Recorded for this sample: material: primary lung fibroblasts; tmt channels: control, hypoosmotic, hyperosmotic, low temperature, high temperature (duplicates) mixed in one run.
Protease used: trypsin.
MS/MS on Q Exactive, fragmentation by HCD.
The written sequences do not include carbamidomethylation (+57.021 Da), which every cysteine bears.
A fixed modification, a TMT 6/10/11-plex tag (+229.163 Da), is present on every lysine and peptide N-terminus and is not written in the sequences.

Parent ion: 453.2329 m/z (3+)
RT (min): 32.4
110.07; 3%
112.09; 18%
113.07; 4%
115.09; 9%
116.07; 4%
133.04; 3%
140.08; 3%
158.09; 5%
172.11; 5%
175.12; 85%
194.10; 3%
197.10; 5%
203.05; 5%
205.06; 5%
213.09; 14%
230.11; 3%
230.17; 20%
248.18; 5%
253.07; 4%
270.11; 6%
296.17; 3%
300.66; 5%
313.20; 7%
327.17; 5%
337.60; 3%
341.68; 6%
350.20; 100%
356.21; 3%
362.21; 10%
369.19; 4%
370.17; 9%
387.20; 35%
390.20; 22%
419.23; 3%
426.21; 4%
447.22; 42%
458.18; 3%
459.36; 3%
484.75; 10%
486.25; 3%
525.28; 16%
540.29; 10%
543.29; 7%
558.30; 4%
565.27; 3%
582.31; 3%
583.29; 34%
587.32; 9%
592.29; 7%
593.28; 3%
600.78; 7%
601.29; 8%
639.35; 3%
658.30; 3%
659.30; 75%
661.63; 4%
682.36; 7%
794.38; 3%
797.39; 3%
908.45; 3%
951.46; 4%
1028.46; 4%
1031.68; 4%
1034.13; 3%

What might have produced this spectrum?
{"CGPDVGRPDR": "near certain, 99%"}

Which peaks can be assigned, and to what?
112.09: Imm-R-NH3
133.04: Imm-C(cam)
158.09: y1-NH3
175.12: y1
194.10: y3^2
213.09: internal-PD
230.17: intact tag
270.11: internal-GPD
300.66: y5^2
313.20: internal-VGR
341.68: y6-NH3^2
350.20: y6^2
362.21: a1
369.19: y3-H2O
370.17: y3-NH3
387.20: y3
390.20: b1
419.23: a2
426.21: internal-GRPD
447.22: b2
484.75: y9^2
486.25: b7^2
525.28: internal-PDVGR
582.31: y5-H2O
583.29: y5-NH3
592.29: b9^2
659.30: b4
682.36: y6-NH3
797.39: b6-H2O
951.46: y9-NH3

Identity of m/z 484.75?
The peak at m/z 484.75 is y9^2: the last 9 residues (GPDVGRPDR), charge 2+.

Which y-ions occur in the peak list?
y1, y3, y5, y6 and y9.